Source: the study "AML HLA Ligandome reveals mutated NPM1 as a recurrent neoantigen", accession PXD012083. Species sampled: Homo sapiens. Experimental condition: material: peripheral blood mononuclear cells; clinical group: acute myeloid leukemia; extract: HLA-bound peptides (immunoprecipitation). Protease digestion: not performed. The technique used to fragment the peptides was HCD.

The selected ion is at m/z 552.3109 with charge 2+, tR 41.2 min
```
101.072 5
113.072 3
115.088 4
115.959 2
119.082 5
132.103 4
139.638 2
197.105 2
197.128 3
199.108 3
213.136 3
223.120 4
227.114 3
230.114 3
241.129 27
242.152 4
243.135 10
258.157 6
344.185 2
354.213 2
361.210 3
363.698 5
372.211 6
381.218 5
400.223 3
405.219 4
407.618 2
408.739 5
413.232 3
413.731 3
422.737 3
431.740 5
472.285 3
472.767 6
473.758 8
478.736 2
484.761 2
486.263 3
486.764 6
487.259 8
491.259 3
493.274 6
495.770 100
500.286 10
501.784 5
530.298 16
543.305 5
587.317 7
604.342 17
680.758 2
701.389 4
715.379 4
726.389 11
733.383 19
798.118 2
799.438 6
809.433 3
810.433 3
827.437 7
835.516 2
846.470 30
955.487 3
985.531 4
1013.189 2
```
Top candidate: TRLESRTQL
Confidence in the match: secure
Precursor mass error: -2.0 ppm
Explained intensity: 47%
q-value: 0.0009
From protein: Transcription elongation factor SPT6 (SUPT6H, Q7KZ85)
Organism: Homo sapiens
Measured neutral mass: 1102.607 Da
Stretches of unproven order: none
Fragment matches: 846.47 y7 | 241.13 b2-NH3 | 733.38 y6 | 604.34 y5 | 726.39 b6-NH3 | 500.29 b4 | 243.14 y2-NH3 | 587.32 b5 | 827.44 b7-NH3 | 493.27 y8-NH3 2+ | 372.21 b6 2+ | 486.76 b8 2+ | 258.16 b2 | 501.78 y8 2+ | 101.07 imm(Q) | 543.31 precursor-H2O 2+ | 363.70 b6-NH3 2+ | 985.53 y8-NH3 | 242.15 y2-H2O | 715.38 y6-H2O | 132.10 y1 | 230.11 int(TQ) | 361.21 y3 | 413.73 b7-H2O 2+ | 422.74 b7 2+ | 955.49 b8-NH3 | 354.21 b3-NH3 | 344.19 y3-NH3